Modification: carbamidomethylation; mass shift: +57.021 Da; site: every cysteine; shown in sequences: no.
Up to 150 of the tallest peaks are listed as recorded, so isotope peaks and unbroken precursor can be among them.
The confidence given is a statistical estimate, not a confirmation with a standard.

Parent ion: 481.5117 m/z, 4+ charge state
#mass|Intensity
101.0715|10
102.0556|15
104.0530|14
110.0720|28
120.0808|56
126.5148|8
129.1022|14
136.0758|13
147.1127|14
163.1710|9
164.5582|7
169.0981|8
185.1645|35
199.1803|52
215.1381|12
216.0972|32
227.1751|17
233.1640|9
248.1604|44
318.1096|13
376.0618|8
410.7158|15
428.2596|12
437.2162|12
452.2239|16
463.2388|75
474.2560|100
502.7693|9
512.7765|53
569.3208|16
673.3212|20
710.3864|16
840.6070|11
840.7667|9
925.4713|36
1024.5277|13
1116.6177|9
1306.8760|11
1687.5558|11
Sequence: LLEGMELIVSQVHPETK
Assignment confidence: firm
Elemental formula: C85H143N21O27S | Monoisotopic mass: 1922.0183 Da | Error: -0.3 ppm | Share of listed intensity explained: 71% | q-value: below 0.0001 | From protein: Prolactin (PRL, P01236) | Residues: 154-170 | Measured neutral mass: 1922.018 Da
Identified fragments: Q immonium at 101.0715; E immonium at 102.0556; M immonium at 104.0530; H immonium at 110.0720; y1-H2O at 129.1022; y1 at 147.1127; a2 at 199.1803; internal SQ at 216.0972; b2 at 227.1751; y2 at 248.1604; internal EGM at 318.1096; y7-H2O^2 at 410.7158; internal SQVH at 452.2239; y8^2 at 463.2388; y4 at 474.2560; y9^2 at 512.7765; y10^2 at 569.3208; b6 at 673.3212; y6 at 710.3864; y8 at 925.4713; y9 at 1024.5277

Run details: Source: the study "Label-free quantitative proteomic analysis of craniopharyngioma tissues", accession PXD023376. This sample is of Homo sapiens origin. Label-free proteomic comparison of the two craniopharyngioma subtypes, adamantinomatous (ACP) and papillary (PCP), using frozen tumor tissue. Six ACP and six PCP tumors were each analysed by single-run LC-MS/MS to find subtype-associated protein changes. Conditions of this sample: material: tumor tissue; clinical group: adamantinomatous craniopharyngioma. The peptides result from digestion with trypsin. Note that the data were acquired on Q Exactive Plus with HCD fragmentation.